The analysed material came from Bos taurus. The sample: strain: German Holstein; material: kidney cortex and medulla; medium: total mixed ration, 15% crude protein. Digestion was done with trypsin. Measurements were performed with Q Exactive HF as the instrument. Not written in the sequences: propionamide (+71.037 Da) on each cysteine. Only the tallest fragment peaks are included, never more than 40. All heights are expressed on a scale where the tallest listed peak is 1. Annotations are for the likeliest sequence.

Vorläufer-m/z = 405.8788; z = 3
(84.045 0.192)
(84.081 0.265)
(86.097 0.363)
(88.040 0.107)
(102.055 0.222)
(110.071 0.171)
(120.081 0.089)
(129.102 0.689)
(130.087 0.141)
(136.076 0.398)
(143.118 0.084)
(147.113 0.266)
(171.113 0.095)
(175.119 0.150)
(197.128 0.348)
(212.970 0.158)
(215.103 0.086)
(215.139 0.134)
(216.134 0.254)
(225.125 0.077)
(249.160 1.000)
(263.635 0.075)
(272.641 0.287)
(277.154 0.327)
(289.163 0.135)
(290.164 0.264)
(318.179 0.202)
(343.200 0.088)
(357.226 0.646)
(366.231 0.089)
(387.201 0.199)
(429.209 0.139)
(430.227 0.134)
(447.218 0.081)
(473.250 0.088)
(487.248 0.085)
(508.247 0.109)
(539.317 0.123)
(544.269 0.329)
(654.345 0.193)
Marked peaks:
- 84.045: imm(E-H2O)
- 84.081: imm(K-NH3)
- 86.097: imm(L/I)
- 88.040: imm(D)
- 102.055: a1
- 129.102: y1-H2O
- 130.087: y1-NH3
- 147.113: y1
- 215.139: a2
- 225.125: b2-H2O
- 263.635: y5-H2O++
- 272.641: y5++
- 318.179: y3
- 429.209: y4-H2O
- 430.227: int(SKVD)
- 447.218: y4
- 487.248: y9++
- 539.317: b5-H2O
- 544.269: y5
- 654.345: b6-H2O
Peptide call: ELSKVDPEGNK
P(correct): 0.99
Mods: none | Molecular formula: C51H86N14O20 | Calculated mass: 1214.6143 Da | Error: +0.2 ppm | Intensity explained: 46% | Bonds covered: 5 of 10 | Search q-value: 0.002 | From protein: Glyoxalase domain-containing protein 4 (GLOD4, A0AAF6DM94) | Residues: 263-273 | Order taken from the database: E1-L2, S3-D6, G9-N10